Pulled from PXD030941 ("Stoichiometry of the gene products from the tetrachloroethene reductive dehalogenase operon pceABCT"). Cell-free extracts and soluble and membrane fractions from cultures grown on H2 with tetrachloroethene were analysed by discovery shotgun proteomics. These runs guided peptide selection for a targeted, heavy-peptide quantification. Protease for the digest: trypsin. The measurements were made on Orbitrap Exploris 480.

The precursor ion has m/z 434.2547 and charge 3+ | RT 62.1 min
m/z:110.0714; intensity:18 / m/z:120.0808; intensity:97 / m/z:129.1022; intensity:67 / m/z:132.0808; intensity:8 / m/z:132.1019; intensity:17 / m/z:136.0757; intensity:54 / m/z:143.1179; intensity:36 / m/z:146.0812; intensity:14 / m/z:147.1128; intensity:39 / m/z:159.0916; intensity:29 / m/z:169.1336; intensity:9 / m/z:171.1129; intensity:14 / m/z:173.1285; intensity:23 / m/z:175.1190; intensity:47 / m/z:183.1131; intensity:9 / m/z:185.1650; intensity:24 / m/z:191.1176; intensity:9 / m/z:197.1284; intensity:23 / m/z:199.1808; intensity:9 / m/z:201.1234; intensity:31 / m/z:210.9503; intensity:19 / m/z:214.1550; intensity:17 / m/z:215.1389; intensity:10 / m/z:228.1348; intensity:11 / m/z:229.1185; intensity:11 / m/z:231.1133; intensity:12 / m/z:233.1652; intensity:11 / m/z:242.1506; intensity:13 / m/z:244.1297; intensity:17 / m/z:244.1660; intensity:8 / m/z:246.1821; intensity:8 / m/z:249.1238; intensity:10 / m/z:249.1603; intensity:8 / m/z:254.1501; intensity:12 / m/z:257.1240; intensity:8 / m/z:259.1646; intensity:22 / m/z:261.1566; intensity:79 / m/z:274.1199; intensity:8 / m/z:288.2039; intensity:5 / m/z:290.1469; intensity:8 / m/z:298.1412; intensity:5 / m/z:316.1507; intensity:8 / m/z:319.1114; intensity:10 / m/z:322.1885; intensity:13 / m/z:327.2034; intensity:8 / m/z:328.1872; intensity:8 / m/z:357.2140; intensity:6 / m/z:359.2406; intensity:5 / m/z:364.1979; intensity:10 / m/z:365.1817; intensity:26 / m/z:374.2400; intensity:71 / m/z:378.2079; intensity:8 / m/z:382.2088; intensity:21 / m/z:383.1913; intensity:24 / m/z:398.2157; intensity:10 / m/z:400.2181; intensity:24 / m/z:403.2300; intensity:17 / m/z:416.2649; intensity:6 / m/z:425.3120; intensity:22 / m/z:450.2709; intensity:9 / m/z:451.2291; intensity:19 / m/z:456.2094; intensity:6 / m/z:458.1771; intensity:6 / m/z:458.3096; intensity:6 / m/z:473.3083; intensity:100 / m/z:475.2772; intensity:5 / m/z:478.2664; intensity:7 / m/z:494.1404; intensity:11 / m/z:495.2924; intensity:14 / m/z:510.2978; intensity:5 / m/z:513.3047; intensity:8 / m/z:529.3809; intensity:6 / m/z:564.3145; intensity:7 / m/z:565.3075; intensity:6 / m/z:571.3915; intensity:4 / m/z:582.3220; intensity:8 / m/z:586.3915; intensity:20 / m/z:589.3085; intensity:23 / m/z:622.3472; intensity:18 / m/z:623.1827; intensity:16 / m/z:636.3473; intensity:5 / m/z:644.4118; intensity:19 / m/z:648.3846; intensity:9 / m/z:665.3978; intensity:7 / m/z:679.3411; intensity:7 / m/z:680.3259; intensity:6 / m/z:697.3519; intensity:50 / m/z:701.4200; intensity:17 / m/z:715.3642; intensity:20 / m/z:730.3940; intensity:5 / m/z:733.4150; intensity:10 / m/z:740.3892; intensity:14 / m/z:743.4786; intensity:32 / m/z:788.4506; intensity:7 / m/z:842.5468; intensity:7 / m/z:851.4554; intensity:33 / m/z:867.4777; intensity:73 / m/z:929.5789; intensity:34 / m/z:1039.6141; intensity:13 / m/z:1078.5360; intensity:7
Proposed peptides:
1. QIGTLSDIVLNK	99%
Modifications: none
Explained intensity: 35%
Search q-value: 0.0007
Precursor neutral mass: 1299.742 Da
Peptide ends: one end was not made by the enzyme
Order taken from the database: Q1-I2, G3-T4
Peak identities: 129.1022 y1-H2O | 147.1128 y1 | 214.1550 a2 | 242.1506 b2 | 244.1297 y2-NH3 | 261.1566 y2 | 298.1412 int LSD-H2O | 316.1507 int LSD | 327.2034 int VLN | 328.1872 int DIV | 357.2140 y3-NH3 | 374.2400 y3 | 382.2088 b4-H2O | 383.1913 b4-NH3 | 400.2181 b4 | 473.3083 y4 | 495.2924 b5-H2O | 513.3047 b5 | 582.3220 b6-H2O | 586.3915 y5 | 697.3519 b7-H2O | 701.4200 y6 | 715.3642 b7 | 788.4506 y7